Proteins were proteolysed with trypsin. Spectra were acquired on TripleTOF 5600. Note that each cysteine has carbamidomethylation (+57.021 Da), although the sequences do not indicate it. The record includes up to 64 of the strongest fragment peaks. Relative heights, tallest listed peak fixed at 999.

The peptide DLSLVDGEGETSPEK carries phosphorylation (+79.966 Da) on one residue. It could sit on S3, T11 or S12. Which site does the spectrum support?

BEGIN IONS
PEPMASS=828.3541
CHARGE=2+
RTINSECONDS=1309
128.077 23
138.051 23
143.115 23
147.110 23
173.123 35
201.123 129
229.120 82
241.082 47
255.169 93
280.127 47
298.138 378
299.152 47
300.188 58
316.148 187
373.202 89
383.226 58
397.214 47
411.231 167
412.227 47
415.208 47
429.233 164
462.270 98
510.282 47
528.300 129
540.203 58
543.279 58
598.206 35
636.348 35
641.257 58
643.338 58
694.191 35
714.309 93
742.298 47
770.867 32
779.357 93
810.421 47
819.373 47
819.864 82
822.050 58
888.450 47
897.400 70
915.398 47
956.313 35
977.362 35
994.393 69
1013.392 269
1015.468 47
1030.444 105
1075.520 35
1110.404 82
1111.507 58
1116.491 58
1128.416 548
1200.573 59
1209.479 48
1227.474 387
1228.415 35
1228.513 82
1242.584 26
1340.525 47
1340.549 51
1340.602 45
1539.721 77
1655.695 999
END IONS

Site = S12; peptide = DLSLVDGEGETS[+79.9663]PEK. y4 at 540.203 and b11 at 1116.491: consistent with S12, not with T11. Evidence: y9 at 1013.392, y10 at 1128.416 and y11 at 1227.474. Fits S12. Does not fit S3.

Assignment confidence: confident
Fragment annotation: {"147.11": "y1", "201.12": "a2", "229.12": "b2", "298.14": "b3-H2O", "300.19": "int. SLV", "316.15": "b3", "373.20": "y3", "411.23": "b4-H2O", "429.23": "b4", "528.30": "b5", "540.20": "y4", "543.28": "y5-H3PO4", "641.26": "y5", "643.34": "b6", "714.31": "y13^2", "779.36": "parent-H3PO4^2", "915.40": "y9-H3PO4", "1013.39": "y9", "1015.47": "b10", "1030.44": "y10-H3PO4", "1110.40": "y10-H2O", "1116.49": "b11", "1128.42": "y10", "1209.48": "y11-H2O", "1227.47": "y11", "1242.58": "y12-H3PO4", "1340.55": "y12", "1655.70": "parent"}